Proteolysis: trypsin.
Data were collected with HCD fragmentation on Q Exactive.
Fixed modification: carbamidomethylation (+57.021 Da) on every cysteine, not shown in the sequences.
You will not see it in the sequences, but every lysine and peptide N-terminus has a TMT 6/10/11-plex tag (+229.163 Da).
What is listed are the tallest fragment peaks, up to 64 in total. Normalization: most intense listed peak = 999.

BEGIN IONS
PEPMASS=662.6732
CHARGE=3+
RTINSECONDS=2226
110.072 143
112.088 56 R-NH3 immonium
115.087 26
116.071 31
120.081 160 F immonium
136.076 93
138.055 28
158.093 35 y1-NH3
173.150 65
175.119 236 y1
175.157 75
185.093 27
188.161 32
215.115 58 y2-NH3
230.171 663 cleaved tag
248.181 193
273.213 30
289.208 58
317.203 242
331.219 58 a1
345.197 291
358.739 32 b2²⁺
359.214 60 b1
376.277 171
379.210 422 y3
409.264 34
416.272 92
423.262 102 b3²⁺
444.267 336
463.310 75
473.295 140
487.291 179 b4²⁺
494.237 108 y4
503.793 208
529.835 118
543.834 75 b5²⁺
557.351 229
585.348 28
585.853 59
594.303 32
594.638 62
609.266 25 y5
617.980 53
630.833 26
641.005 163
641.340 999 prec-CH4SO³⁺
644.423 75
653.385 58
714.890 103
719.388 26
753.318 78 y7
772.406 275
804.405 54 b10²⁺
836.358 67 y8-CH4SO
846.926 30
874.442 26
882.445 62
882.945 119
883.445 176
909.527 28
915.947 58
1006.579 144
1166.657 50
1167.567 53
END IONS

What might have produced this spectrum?
EKEQLM[+15.9949]GSDDFGR (99%)

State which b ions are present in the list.
b1, b2, b3, b4, b5 and b10.

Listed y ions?
y1, y3, y4, y5 and y7.